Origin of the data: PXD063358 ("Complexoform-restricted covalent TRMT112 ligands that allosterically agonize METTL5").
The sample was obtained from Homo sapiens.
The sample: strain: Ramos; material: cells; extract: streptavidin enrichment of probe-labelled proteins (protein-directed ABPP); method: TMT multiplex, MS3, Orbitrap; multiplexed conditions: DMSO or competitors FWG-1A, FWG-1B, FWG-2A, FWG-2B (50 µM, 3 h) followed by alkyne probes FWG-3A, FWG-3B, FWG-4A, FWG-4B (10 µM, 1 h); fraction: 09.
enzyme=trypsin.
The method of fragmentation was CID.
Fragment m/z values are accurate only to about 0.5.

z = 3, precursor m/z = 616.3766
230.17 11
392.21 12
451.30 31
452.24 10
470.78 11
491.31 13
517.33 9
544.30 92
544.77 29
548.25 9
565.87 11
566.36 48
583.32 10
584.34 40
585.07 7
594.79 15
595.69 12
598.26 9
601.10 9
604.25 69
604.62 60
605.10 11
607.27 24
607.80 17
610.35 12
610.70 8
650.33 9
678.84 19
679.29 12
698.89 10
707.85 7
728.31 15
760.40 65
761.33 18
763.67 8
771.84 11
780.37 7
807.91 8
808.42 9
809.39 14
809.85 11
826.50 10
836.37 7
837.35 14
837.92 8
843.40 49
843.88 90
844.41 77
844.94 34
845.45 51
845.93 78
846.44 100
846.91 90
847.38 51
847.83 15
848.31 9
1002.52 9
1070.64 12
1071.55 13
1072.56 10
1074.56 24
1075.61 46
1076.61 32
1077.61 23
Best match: (+304.21)-SVGPDFGK(+304.21)K(+304.21), probability 90%
PTMs: a TMTpro tag on the N-terminus, a TMTpro tag on K8 and a TMTpro tag on K9; Calculated mass: 1846.1134 Da; Error: -2.9 ppm; Explained intensity: 19%; Cleavages seen: 6 of 8; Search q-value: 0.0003; Protein: DNA-dependent protein kinase catalytic subunit (PRKDC, P78527); Position in protein: 2695-2703; Organism: Homo sapiens; Stretches of unproven order: P4-D5, G7-K8
Peak assignments: {"392.21": "b1", "451.30": "y1", "452.24": "y1+i", "470.78": "y3^2", "491.31": "b2", "544.30": "y4^2", "548.25": "b3", "610.70": "p-H2O^3", "650.33": "y6^2", "678.84": "y7^2", "698.89": "b8^2", "728.31": "y8^2", "760.40": "b5", "761.33": "b5+i"}